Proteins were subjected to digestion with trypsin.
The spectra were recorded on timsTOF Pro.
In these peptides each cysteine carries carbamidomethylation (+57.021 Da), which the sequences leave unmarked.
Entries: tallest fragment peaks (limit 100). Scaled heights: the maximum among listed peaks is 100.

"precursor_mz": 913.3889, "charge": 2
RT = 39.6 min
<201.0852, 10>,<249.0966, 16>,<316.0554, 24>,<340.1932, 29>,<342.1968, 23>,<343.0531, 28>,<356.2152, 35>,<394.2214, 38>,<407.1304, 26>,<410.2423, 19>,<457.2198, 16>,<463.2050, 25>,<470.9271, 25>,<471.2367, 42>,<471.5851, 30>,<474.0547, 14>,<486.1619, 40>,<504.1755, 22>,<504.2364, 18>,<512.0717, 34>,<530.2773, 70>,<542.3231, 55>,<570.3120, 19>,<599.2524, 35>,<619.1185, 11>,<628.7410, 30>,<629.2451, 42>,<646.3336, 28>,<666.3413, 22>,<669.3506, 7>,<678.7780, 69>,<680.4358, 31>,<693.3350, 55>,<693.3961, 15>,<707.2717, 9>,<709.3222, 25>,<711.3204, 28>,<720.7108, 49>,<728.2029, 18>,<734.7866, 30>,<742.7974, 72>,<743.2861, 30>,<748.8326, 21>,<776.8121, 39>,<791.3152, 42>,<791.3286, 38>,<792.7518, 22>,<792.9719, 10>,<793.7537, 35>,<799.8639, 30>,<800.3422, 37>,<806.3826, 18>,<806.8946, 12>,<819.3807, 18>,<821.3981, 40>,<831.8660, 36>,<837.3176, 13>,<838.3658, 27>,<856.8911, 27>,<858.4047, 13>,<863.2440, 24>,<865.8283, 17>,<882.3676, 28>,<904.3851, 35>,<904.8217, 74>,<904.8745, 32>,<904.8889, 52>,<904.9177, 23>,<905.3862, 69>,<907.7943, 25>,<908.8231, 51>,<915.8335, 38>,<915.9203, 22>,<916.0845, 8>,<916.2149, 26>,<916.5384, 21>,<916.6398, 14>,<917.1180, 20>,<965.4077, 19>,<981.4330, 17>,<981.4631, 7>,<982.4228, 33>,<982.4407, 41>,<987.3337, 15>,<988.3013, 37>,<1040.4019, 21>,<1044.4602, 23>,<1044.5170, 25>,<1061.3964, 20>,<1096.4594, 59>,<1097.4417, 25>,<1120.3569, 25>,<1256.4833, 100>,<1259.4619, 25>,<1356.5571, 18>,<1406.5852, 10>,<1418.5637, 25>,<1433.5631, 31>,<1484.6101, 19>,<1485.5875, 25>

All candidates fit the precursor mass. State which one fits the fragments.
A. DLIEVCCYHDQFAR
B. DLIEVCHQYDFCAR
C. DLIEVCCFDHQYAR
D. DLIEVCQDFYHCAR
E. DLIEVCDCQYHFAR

E, namely DLIEVCDCQYHFAR. b and y ions with a match: 9 for A, 8 for B, 8 for C, 9 for D and 13 for E.

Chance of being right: 99%
Identified fragments: 342.1968 b3, 356.2152 LIE internal, 471.2367 b4, 530.2773 y4, 570.3120 b5, 628.7410 y9^2, 629.2451 y9^2 M+1, 693.3350 y5, 742.7974 y11^2, 821.3981 y6, 904.3851 precursor-H2O^2, 904.8889 precursor-NH3^2, 905.3862 precursor-NH3^2 M+1, 981.4330 y7, 1096.4594 y8, 1256.4833 y9, 1433.5631 b11, 1484.6101 y11